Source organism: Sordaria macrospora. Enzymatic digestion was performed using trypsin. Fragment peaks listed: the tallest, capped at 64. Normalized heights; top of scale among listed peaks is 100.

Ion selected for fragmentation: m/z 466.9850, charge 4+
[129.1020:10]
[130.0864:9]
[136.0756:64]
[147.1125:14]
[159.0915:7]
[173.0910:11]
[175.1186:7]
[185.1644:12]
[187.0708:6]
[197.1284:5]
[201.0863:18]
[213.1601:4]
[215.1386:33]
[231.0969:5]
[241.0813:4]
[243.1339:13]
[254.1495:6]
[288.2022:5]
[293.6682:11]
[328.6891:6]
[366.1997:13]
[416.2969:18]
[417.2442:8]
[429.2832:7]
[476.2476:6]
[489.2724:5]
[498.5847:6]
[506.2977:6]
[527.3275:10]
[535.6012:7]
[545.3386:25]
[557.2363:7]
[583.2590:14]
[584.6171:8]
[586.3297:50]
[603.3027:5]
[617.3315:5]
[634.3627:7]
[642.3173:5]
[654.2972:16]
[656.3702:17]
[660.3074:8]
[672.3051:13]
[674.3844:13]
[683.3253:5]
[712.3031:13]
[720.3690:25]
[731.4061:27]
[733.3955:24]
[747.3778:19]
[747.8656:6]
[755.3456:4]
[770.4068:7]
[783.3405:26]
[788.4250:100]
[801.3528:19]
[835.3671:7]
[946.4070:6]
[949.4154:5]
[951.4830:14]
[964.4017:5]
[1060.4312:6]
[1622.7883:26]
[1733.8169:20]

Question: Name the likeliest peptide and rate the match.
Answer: LEEWREAYGGEELRK
Match probability: 0.99

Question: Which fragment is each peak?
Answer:
129.1020 → y1-H2O
130.0864 → y1-NH3
136.0756 → imm Y
147.1125 → y1
159.0915 → imm W
173.0910 → EA-CO internal
187.0708 → GE internal
201.0863 → EA internal
215.1386 → a2
243.1339 → b2
328.6891 → y5-H2O²⁺
416.2969 → y3
476.2476 → y8²⁺
498.5847 → y12³⁺
527.3275 → y4-H2O
545.3386 → y4
584.6171 → y14³⁺
656.3702 → y5-H2O
674.3844 → y5
731.4061 → y6
747.3778 → y12²⁺
770.4068 → y7-H2O
788.4250 → y7
951.4830 → y8
1622.7883 → y13
1733.8169 → y14-H2O

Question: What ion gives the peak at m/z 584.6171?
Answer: The annotation at m/z 584.6171 is y14³⁺, which stands for the last 14 residues (EEWREAYGGEELRK), charge 3+.

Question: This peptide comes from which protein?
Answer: methionine--tRNA ligase (SMACR_05195, A0A8S8ZUZ7), residues 597 to 611.

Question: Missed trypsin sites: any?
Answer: 2 left uncut: after R5 and R14.

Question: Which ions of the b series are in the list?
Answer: b2.